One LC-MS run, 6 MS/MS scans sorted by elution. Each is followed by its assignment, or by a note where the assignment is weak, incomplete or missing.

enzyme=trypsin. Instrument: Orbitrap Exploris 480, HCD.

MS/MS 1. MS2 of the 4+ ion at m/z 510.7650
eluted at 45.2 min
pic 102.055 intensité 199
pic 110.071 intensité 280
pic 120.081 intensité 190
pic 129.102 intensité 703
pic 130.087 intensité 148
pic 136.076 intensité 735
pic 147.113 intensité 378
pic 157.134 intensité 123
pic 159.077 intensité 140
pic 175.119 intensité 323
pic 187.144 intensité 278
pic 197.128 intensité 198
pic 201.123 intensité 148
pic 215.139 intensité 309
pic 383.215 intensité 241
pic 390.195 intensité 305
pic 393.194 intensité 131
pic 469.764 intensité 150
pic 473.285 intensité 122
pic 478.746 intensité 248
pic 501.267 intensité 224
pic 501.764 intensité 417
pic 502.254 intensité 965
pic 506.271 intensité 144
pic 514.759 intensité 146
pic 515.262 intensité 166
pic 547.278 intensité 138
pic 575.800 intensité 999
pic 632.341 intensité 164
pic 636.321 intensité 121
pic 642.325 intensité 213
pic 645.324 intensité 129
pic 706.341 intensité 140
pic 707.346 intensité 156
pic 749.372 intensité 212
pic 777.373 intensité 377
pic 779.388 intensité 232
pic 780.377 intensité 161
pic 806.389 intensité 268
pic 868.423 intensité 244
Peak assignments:
102.055	imm. E
110.071	imm. H
136.076	imm. Y
175.119	y1
383.215	y3
506.271	parent-H2O^4
575.800	y9^2
632.341	y10^2
706.341	b6
777.373	b7
868.423	y7
Top candidate: YDKEVAALPK[+57.0215]QEEVHAR - tentative

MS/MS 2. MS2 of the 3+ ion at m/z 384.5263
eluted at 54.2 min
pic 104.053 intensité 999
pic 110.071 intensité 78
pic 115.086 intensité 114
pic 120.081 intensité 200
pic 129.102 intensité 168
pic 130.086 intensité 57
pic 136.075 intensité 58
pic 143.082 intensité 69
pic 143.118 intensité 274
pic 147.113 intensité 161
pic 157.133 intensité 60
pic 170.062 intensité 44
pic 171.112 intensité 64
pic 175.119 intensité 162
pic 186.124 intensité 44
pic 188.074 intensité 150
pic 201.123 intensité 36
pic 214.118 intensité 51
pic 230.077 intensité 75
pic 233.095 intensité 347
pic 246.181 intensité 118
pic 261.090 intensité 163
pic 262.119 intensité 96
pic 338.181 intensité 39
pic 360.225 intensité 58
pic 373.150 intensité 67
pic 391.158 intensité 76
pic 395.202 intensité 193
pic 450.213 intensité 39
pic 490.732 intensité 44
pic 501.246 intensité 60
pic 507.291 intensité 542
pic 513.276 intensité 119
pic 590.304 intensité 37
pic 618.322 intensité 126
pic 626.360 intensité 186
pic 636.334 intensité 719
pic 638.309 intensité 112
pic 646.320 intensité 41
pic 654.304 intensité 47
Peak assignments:
110.071	imm. H
136.075	imm. Y
143.118	a2
171.112	b2
175.119	y1
338.181	y2
490.732	y7^2
501.246	y3
638.309	y4
Top candidate: GLDNLHYYR at M+1 - leaning

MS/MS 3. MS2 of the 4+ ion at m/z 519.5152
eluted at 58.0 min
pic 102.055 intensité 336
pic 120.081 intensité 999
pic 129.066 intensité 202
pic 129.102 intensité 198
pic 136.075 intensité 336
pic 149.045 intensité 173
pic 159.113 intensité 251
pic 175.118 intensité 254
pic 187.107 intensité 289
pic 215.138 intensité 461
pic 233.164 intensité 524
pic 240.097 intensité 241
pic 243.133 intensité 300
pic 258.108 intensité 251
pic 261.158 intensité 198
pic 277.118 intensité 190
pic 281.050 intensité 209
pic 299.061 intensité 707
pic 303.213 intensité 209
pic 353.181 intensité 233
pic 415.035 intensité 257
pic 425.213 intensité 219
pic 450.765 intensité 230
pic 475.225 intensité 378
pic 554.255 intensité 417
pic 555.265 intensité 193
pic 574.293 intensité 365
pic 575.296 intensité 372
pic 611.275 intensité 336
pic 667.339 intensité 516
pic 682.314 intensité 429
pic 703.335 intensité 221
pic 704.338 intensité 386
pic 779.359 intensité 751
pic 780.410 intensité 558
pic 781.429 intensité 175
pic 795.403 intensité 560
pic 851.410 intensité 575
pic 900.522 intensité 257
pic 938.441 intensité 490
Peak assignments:
102.055	imm. E
175.118	y1
303.213	y2
450.765	y7^2
795.403	y13^2
900.522	y7
Top candidate: IGDTVSIEEC[+57.0215]APISK[+57.0215]DKR - doubtful

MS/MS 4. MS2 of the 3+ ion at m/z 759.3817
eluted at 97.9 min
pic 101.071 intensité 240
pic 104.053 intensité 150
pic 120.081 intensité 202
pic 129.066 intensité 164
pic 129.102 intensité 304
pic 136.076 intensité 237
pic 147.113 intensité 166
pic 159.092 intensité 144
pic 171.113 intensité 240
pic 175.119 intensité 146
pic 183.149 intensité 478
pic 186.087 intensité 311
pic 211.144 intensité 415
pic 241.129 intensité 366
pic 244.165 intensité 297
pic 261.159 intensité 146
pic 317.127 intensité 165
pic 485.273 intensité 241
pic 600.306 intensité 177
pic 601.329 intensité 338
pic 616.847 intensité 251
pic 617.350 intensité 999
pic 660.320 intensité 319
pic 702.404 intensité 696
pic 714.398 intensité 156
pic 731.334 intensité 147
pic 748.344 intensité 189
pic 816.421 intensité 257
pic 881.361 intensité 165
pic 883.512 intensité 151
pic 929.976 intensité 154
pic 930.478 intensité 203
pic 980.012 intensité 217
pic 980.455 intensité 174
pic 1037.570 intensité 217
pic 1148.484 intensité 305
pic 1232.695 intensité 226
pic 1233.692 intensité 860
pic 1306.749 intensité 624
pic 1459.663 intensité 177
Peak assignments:
101.071	a2
104.053	imm. M
129.066	b2
136.076	imm. Y
186.087	b3
317.127	b4
485.273	y5
930.478	y17^2
980.012	y18^2
Top candidate: GAGMVN[+0.9840]GILGHAYQEYKPNAAL at M+1 - tentative; alternatively GAGMVNGILGHAYQEYKPNAAL at M+2 - doubtful
Either deamidation, or the instrument picked a heavier isotope.

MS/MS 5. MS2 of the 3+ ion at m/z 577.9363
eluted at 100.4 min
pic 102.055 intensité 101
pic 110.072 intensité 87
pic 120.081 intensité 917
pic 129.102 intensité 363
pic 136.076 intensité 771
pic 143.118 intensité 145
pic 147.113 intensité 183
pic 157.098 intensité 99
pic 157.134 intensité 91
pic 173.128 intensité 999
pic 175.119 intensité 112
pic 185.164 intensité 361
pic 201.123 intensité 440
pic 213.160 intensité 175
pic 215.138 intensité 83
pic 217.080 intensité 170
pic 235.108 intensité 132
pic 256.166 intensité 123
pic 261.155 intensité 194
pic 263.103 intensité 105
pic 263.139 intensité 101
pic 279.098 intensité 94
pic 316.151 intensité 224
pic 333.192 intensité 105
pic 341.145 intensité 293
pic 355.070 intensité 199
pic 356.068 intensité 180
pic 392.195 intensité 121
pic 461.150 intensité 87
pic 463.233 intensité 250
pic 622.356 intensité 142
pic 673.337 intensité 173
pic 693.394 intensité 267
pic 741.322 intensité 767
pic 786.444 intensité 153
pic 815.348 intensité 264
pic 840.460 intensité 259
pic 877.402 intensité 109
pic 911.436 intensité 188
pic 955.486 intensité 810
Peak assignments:
102.055	imm. E
120.081	imm. F
129.102	y1-H2O
136.076	imm. Y
147.113	y1
185.164	a2
213.160	b2
261.155	y2
316.151	VSE internal
392.195	y3
461.150	SEED internal
463.233	y4
741.322	y6
877.402	b8
911.436	y8
Top candidate: LVSEEDFGIYDAMNK at M+1 - confident
Intensity explained: 46% | Backbone bonds with an ion: 8 of 14 | Protein match: Beta-glycosyltransferase (RL0811, Q7WYS0) | Taxon: Rhizobium johnstonii | Residues the ladder does not order: L1-V2, S3-F7, Y10-D11

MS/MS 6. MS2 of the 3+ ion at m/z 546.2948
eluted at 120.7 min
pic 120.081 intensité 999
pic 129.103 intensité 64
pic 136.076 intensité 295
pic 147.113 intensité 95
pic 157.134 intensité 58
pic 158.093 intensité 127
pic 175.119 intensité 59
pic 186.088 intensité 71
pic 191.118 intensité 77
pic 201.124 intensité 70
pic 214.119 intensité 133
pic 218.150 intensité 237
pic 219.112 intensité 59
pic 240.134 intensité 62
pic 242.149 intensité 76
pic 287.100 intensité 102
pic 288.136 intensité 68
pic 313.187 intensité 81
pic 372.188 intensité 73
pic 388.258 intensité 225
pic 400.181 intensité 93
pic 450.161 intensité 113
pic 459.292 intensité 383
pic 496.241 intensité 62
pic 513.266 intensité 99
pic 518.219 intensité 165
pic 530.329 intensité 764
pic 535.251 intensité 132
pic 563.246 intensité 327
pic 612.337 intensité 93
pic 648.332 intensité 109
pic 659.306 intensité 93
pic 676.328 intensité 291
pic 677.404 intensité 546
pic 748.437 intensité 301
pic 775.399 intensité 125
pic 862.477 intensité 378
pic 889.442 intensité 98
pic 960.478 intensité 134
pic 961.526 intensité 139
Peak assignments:
120.081	imm. F
129.103	y1-H2O
136.076	imm. Y
147.113	y1
158.093	NA-CO internal
186.088	NA internal
191.118	AF-CO internal
201.124	y2-NH3
214.119	VN internal
218.150	y2
219.112	AF internal
242.149	AGI internal
287.100	N[+0.9840]GN internal
313.187	AAGI internal
388.258	y4
400.181	N[+0.9840]GNI internal
450.161	b4
459.292	y5
530.329	y6
535.251	a5
563.246	b5
648.332	a6
659.306	b6-NH3
676.328	b6
677.404	y7
748.437	y8
775.399	b7
862.477	y9
889.442	b8
960.478	b9
Top candidate: YN[+0.9840]GNILVNAFAAGIAK - fairly confident; alternatively YNGN[+0.9840]ILVNAFAAGIAK - doubtful
The doubt is over which residue is modified.
Intensity explained: 88% | Backbone bonds with an ion: 11 of 15 | Residues the ladder does not order: Y1-N4, G13-I14